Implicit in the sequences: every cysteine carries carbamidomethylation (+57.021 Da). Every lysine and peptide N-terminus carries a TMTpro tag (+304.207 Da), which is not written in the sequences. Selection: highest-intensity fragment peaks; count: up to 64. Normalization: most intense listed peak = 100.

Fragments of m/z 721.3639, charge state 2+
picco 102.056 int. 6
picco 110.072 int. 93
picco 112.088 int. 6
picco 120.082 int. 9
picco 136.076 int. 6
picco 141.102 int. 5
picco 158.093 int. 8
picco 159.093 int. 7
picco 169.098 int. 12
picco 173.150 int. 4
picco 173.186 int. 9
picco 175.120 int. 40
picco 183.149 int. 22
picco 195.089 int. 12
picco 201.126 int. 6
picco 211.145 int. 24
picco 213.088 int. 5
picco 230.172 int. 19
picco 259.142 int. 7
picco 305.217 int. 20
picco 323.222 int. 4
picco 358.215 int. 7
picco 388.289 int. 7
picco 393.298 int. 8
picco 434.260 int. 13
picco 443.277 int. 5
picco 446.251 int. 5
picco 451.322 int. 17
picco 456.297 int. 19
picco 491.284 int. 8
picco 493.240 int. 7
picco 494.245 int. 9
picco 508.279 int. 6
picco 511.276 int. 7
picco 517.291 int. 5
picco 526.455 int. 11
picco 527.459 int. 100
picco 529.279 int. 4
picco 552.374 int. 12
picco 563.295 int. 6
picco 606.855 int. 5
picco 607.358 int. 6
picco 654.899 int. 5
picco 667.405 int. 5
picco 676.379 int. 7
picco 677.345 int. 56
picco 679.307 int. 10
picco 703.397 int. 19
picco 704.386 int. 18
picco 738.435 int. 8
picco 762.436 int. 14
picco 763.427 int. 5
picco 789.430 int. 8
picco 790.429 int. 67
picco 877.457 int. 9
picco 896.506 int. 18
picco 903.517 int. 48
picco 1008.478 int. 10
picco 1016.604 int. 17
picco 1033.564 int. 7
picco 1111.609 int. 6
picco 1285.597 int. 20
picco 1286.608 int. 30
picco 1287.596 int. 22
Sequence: ESLENMMQR [0.90]
Molecular formula: C52[13C]7H101N15[15N]2O20S2
Error: +7.4 ppm
Matched intensity: 13%
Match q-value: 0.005
Taxon: Mus musculus
Order not shown by the fragments: S2-E4, M6-Q8
Explained peaks: 102.056 -> E immonium, 112.088 -> R-NH3 immonium, 158.093 -> y1-NH3, 175.120 -> y1, 305.217 -> whole tag, 434.260 -> b1, 679.307 -> y5, 763.427 -> b4, 877.457 -> b5, 1008.478 -> y8
Likely also present: EENLLIIHGTADTK/3 at m/z 721.42, with 451.322 -> y1, 552.374 -> y2, 677.345 -> b3, 738.435 -> y4, 790.429 -> b4, 896.506 -> y6, 903.517 -> b5, 1016.604 -> b6, 1033.564 -> y7

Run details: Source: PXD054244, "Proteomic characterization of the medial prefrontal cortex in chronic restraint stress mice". The sample originates from Mus musculus. Sample conditions: material: medial prefrontal cortex. Peptides were generated by digestion with trypsin. Measured on Orbitrap Fusion Lumos.